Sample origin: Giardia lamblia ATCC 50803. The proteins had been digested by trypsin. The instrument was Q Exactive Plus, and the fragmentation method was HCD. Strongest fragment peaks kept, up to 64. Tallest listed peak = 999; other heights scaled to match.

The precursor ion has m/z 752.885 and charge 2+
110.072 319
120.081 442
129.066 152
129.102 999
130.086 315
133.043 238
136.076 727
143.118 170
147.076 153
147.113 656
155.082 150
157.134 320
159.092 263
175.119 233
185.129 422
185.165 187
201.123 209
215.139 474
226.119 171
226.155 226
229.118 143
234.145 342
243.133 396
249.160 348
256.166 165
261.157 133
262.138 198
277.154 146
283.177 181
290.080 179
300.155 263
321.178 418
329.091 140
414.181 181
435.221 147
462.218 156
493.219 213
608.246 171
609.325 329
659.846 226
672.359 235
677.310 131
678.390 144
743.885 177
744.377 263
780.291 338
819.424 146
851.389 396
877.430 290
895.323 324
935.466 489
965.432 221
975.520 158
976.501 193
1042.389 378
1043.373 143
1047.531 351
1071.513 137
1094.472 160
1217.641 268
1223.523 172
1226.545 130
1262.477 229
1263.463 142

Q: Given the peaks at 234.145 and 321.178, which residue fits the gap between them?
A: The gap is 87.033, which matches serine (S), residue mass 87.032.

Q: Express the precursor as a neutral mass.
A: Applying (m/z − 1.00728) × 2 yields 1503.755 Da.

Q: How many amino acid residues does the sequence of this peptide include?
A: Residues: 13.

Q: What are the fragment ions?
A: {"147.11": "y1 +K", "234.15": "y2 +S", "321.18": "y3 +S", "678.39": "y6 +PFL", "935.47": "y8 +PC[+57.0215]", "1217.64": "y11 +GPK", "609.33": "y11(2+)", "659.85": "y12(2+) +T", "1071.51": "b9", "129.10": "y1-H2O", "130.09": "y1-NH3", "743.89": "precursor-H2O(2+)", "744.38": "precursor-NH3(2+)", "283.18": "internal-GPK", "435.22": "internal-FLSS", "120.08": "Imm-F", "133.04": "Imm-C(cam)", "159.09": "Imm-W"}

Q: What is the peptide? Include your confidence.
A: WTGPKPC[+57.0215]PFLSSK, probability 0.99

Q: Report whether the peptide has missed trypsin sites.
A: Zero missed sites.

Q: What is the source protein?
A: C4 group specific protein (GL50803_0013747, A8BTP1, Giardia intestinalis), residues 89 to 101.